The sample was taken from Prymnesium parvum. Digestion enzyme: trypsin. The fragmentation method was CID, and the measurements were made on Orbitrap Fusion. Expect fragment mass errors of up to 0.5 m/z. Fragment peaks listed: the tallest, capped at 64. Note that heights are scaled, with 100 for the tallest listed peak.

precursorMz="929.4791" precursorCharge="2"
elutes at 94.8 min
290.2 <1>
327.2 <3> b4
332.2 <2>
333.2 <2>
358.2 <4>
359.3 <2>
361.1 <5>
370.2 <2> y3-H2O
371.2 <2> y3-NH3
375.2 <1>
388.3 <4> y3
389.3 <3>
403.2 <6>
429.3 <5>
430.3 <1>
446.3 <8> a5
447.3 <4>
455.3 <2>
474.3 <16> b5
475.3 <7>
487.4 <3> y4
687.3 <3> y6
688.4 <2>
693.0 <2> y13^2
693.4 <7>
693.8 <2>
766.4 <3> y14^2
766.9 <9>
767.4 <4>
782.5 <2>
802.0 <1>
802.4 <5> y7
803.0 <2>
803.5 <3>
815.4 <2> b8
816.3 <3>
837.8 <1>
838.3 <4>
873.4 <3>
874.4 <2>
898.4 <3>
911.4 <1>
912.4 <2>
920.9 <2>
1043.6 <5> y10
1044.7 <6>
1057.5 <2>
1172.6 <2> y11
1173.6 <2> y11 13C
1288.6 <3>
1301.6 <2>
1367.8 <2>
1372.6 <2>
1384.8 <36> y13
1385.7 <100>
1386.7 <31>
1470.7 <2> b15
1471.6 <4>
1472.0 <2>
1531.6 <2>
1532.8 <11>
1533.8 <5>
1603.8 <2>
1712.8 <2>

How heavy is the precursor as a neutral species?
With 1.00728 as the proton mass, (m/z − 1.00728) × 2 = 1856.944 Da.

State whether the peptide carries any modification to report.
No.

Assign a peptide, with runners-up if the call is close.
LAAAFPDELGADEAVQIK
P(correct): 0.99

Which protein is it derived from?
hydroxymethylbilane synthase (AB1Y20_003797, A0AB34J8B4), residues 65 to 82.

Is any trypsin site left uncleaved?
No missed sites.